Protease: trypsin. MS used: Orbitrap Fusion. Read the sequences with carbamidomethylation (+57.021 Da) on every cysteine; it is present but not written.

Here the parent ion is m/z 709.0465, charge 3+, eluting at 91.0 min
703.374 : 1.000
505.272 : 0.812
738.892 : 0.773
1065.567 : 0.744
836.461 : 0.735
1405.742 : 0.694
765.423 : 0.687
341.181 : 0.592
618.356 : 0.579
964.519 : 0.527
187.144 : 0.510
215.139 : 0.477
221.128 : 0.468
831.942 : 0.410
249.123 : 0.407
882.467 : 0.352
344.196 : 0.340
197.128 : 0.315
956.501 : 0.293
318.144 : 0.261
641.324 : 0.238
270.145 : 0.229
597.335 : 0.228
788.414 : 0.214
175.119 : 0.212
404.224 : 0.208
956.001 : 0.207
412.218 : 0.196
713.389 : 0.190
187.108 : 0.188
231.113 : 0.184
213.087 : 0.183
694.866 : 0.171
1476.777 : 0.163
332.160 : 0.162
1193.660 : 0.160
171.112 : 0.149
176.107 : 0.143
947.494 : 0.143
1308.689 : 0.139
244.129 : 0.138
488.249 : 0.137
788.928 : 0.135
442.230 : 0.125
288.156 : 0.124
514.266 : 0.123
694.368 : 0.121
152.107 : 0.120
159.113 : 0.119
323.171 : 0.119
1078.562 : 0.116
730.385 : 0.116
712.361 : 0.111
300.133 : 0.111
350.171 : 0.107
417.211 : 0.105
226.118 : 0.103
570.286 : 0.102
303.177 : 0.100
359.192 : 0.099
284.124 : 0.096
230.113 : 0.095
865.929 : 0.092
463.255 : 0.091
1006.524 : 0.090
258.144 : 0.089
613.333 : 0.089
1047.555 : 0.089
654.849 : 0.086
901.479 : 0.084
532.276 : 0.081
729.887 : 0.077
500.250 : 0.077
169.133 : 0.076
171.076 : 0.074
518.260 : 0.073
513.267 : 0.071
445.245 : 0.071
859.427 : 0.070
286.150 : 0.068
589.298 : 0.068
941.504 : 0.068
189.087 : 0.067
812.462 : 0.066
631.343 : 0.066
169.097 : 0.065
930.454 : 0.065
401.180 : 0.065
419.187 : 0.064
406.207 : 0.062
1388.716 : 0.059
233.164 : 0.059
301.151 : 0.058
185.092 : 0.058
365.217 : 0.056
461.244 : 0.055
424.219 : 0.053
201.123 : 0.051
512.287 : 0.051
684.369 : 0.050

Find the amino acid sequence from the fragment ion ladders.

Precursor m/z 709.0465 at 3+ works out to 2124.118 Da neutral mass.

y ions, from the C-terminus, starting at water plus a proton (19.018):
y1 175.119: +156.101 = R
y2 303.177: +128.058 = Q
y3 404.224: +101.047 = T
y4 505.272: +101.048 = T
y5 618.356: +113.084 = L/I
y6 765.423: +147.067 = F
y7 836.461: +71.038 = A
y8 964.519: +128.058 = Q
y9 1065.567: +101.048 = T
y10 1193.660: +128.093 = K
y11 1308.689: +115.029 = D
y12 1405.742: +97.053 = P
y13 1476.777: +71.035 = A
Between the last y ion and the whole peptide (MH+): 648.35 = unidentified residues

From a start of one proton (1.007), the b ions read from the N-terminal end:
b2 215.139: +214.132 = a gap, perhaps L/I + T
b4 463.255: +248.116 = a gap, perhaps F + T

The complement of y 1476.777 lies 186.10 from b 463.255: a gap, perhaps S + V

Combined: [gap 214.132][gap 248.116][gap 186.10]APDKTQAFLTTQR. These steps give only the mass of each gap. L stands for leucine or isoleucine, which have the same mass.

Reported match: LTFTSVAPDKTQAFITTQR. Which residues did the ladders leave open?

214.132 = LT (calculated 214.132)
248.116 = FT (calculated 248.116)
186.10 = SV (calculated 186.100)
The peptide's calculated mass is 2124.122 Da.

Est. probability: 99%
Identified fragments: internal SV-CO at 159.113, internal AP at 169.097, internal TS-H2O at 171.076, internal VA at 171.112, y1 at 175.119, internal PD-CO at 185.092, internal SV at 187.108, a2 at 187.144, internal TS at 189.087, b2-H2O at 197.128, internal PD at 213.087, b2 at 215.139, internal TF-CO at 221.128, internal TQ at 230.113, internal TF-H2O at 231.113, internal DK at 244.129, internal TF at 249.123, internal SVA at 258.144, internal TSV-H2O at 270.145, internal APD at 284.124, y2-NH3 at 286.150, internal TSV at 288.156, internal TQA at 301.151, y2 at 303.177, internal TFT-H2O at 332.160, internal PDK at 341.181, b3-H2O at 344.196, internal TFT at 350.171, internal TSVA at 359.192, y3 at 404.224, internal APDK at 412.218, internal PDKT at 442.230, b4-H2O at 445.245, b4 at 463.255, y4-NH3 at 488.249, y4 at 505.272, b5-H2O at 532.276, internal PDKTQ at 570.286, y10++ at 597.335, y5 at 618.356, b6-H2O at 631.343, internal PDKTQA at 641.324, y11++ at 654.849, y12-H2O++ at 694.368, y12-NH3++ at 694.866, y12++ at 703.374, y13-H2O++ at 729.887, y13-NH3++ at 730.385, y13++ at 738.892, y6 at 765.423, y15++ at 831.942, y7 at 836.461, y16++ at 882.467, y8-NH3 at 947.494, y17++ at 956.001, y17++ isotope at 956.501, y8 at 964.519, y18++ at 1006.524, y9-H2O at 1047.555, y9 at 1065.567, y10 at 1193.660, y11 at 1308.689, y12-NH3 at 1388.716, y12 at 1405.742, y13 at 1476.777